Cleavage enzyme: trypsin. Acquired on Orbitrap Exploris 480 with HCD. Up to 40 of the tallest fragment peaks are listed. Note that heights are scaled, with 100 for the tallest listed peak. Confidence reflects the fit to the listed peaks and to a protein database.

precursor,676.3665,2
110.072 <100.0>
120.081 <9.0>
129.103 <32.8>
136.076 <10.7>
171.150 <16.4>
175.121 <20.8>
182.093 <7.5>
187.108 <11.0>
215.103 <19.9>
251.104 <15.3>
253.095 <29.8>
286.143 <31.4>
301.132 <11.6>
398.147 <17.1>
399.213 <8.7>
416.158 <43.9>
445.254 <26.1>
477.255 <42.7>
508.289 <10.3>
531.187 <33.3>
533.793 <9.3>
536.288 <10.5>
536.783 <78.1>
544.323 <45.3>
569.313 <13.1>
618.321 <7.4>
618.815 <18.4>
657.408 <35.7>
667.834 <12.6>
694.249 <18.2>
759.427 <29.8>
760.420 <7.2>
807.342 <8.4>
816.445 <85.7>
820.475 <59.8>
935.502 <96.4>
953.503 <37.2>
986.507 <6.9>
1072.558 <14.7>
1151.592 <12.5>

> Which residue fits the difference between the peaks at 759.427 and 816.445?
The residue matching the gap of 57.018 is glycine (G), residue mass 57.021.

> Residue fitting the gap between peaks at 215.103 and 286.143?
Peak-to-peak difference 71.040; matches alanine (A), residue mass 71.037.

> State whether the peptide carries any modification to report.
No.

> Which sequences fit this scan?
DVALHGPMIGVSR (99%)

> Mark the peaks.
110.072 immonium H; 935.502 y9-H2O; 816.445 y8; 536.783 b11-H2O^2+; 477.255 y9^2+; 953.503 y9; 286.143 b3; 759.427 y7; 175.121 y1; 215.103 b2; 1072.558 b11-H2O; 569.313 y11^2+; 187.108 a2; 536.288 b5; 508.289 a5; 533.793 y10^2+
Likely interfering peptide: DYHDYIVGNVR, 2+, precursor 675.83. Ions: 416.158 b3; 445.254 y4; 531.187 b4; 544.323 y5; 657.408 y6; 694.249 b5; 820.475 y7